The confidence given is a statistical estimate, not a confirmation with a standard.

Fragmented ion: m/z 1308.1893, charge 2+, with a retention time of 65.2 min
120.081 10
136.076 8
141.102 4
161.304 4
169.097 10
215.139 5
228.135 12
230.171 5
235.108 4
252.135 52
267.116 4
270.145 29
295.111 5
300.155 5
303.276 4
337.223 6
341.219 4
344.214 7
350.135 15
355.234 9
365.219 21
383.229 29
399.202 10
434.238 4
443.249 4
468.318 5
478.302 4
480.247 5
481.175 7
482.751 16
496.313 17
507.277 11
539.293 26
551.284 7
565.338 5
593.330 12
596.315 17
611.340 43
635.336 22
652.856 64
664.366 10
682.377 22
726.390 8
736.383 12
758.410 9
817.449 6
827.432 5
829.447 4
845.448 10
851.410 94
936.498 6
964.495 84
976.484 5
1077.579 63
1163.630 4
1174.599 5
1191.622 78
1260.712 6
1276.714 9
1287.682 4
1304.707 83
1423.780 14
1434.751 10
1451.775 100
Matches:
1. (tmt)-NYQTDIINLFPATLIDAYMVA 99%
Modifications: a TMT 6/10/11-plex tag on the N-terminus
Elemental formula: C118[13C]4H188N25[15N]O35S
Calculated monoisotopic mass: 2614.3556 Da
Precursor error: +3.2 ppm
Explained intensity: 74%
Cleavages seen: 10 of 20
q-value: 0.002
Source protein: Ceruloplasmin (Cp, Q61147)
Protein positions: 307-327
Taxon: Mus musculus
Measured neutral mass: 2614.364 Da
Fragment annotation:
| m/z | ion |
|---|---|
| 1451.78 | b10 |
| 851.41 | b5 |
| 964.50 | b6 |
| 1304.71 | b9 |
| 1191.62 | b8 |
| 1077.58 | b7 |
| 252.14 | int PAT-H2O |
| 611.34 | int PATLID |
| 383.23 | int PATL |
| 270.15 | int PAT |
| 635.34 | b3 |
| 496.31 | int PATLI |
| 350.14 | int DAY |
| 1423.78 | a10 |
| 736.38 | b4 |
| 228.14 | int IN |
| 507.28 | b2 |
| 1434.75 | b10-NH3 |
| 169.10 | int PA |
| 120.08 | imm F |
| 1276.71 | a9 |
| 136.08 | imm Y |
| 344.21 | b1 |
| 481.18 | int DAYM |
| 936.50 | a6 |
| 295.11 | int YM |
| 230.17 | intact tag |
| 215.14 | int TL |
| 1174.60 | b8-NH3 |
| 300.16 | int IDA |
| 1163.63 | a8 |
| 1287.68 | b9-NH3 |
| 341.22 | int IIN |
| 141.10 | int PA-CO |
| 443.25 | int TDII |
| 267.12 | int YM-CO |
| 235.11 | int AY |

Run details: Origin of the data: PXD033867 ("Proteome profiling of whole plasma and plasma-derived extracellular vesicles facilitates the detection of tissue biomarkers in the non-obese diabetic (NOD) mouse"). Species sampled: Mus musculus. Recorded for this sample: strain: NOD; fraction: HiRIEF fraction 01. Protease used: trypsin. Run on Q Exactive HF, fragmented with HCD.